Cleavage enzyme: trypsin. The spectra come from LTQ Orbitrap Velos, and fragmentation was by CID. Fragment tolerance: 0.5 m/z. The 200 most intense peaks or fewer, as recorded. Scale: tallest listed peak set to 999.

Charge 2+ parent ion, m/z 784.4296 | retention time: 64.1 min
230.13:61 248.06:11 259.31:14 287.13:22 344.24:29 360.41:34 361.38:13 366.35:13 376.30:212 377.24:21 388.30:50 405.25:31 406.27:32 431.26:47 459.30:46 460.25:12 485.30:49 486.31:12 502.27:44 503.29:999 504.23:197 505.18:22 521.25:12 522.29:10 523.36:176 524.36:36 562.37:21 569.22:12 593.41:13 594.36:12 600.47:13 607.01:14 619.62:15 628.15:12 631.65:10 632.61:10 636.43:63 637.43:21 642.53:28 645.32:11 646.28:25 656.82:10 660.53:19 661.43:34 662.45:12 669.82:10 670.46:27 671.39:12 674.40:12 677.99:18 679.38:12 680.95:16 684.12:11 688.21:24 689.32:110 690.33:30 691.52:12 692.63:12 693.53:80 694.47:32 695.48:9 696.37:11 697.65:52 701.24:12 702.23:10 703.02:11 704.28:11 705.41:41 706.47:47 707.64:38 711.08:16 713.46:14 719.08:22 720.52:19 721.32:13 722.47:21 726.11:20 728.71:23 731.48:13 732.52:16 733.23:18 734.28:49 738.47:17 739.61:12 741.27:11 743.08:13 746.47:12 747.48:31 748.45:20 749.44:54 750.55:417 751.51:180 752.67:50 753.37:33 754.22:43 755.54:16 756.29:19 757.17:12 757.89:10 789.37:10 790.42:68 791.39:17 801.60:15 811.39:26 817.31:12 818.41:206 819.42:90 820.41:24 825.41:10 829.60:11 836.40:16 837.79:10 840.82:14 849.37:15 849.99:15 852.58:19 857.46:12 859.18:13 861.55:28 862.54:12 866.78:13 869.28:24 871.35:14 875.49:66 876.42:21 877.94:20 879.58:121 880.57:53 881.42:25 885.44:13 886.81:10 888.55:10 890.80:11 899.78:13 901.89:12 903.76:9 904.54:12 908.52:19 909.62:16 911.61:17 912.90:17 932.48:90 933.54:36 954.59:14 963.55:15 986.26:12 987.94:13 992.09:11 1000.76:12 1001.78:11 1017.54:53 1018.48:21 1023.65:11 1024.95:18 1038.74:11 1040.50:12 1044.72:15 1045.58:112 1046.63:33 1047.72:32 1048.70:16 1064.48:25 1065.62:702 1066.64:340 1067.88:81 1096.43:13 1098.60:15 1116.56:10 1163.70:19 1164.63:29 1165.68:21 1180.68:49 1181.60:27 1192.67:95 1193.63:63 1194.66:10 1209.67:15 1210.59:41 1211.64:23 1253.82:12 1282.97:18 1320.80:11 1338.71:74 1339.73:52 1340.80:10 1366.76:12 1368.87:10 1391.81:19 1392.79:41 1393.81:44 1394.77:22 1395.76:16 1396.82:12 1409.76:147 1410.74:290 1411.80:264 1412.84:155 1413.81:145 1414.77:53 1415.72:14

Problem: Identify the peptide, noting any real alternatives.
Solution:
1. (tmt)-GTDWEGGLFK(tmt) (very high, 99%)

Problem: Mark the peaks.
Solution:
y1 +K(tmt): 376.30
y2 +F: 523.36
y3 +L: 636.43
y4 +G: 693.53
y5 +G: 750.55
y6 +E: 879.58
y7 +W: 1065.62
y8 +D: 1180.68
b2 +(tmt)-GT: 388.30
b3 +D: 503.29
b4 +W: 689.32
b5 +E: 818.41
b6 +G: 875.49
b7 +G: 932.48
b8 +L: 1045.58
b9 +F: 1192.67
y6-H2O: 861.55
b3-H2O: 485.30
a4: 661.43
a5: 790.42
a8: 1017.54
a9: 1164.63
y1 M+1: 377.24
b3-H2O M+1: 486.31
b3 M+1: 504.23
y2 M+1: 524.36
y3 M+1: 637.43
b4 M+1: 690.33
y4 M+1: 694.47
y5 M+1: 751.51
b5 M+1: 819.42
b6 M+1: 876.42
y6 M+1: 880.57
b7 M+1: 933.54
b8 M+1: 1046.63
y7 M+1: 1066.64
y8 M+1: 1181.60
b9 M+1: 1193.63

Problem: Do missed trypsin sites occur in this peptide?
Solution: No missed cleavages.